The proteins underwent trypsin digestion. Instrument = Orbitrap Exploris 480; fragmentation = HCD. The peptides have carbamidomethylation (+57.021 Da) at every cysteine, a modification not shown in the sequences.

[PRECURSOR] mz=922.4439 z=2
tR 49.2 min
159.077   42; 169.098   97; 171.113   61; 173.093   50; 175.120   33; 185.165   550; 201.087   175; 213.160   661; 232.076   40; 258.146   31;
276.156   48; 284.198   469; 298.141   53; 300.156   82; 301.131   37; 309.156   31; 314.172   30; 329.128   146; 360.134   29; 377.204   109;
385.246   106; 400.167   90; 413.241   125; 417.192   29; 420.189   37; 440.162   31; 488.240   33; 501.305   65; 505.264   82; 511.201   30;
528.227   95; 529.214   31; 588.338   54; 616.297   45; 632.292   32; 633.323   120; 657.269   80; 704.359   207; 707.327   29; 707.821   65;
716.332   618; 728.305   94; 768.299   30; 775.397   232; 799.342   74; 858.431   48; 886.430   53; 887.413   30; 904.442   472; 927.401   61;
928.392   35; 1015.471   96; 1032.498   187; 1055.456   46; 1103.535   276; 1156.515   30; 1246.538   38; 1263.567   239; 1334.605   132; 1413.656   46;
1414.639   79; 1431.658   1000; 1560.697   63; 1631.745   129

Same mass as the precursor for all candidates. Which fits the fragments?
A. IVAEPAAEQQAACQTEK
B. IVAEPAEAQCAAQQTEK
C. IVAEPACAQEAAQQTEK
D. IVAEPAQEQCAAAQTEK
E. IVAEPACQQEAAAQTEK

Option: C; peptide: IVAEPACAQEAAQQTEK. Per candidate, the matched b and y ions number 13 for A, 16 for B, 19 for C, 13 for D and 15 for E.

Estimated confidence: confident, 99%
Peaks accounted for: [(169.098, "int. PA"), (171.113, "int. VA"), (173.093, "int. AE-CO"), (185.165, "a2"), (201.087, "int. AE"), (213.160, "b2"), (232.076, "int. AC"), (258.146, "y2-H2O"), (276.156, "y2"), (284.198, "b3"), (298.141, "int. AEP"), (300.156, "int. VAE"), (329.128, "int. PAC"), (360.134, "int. CAQ"), (377.204, "y3"), (385.246, "a4"), (400.167, "int. PACA"), (413.241, "b4"), (488.240, "y4-NH3"), (505.264, "y4"), (528.227, "int. PACAQ"), (616.297, "y5-NH3"), (632.292, "y11++"), (633.323, "y5"), (657.269, "int. PACAQE"), (704.359, "y6"), (707.327, "y13-H2O++"), (707.821, "y13-NH3++"), (716.332, "y13++"), (775.397, "y7"), (886.430, "y8-H2O"), (887.413, "y8-NH3"), (904.442, "y8"), (1015.471, "y9-NH3"), (1032.498, "y9"), (1103.535, "y10"), (1246.538, "y11-NH3"), (1263.567, "y11"), (1334.605, "y12"), (1413.656, "y13-H2O"), (1414.639, "y13-NH3"), (1431.658, "y13"), (1560.697, "y14"), (1631.745, "y15")]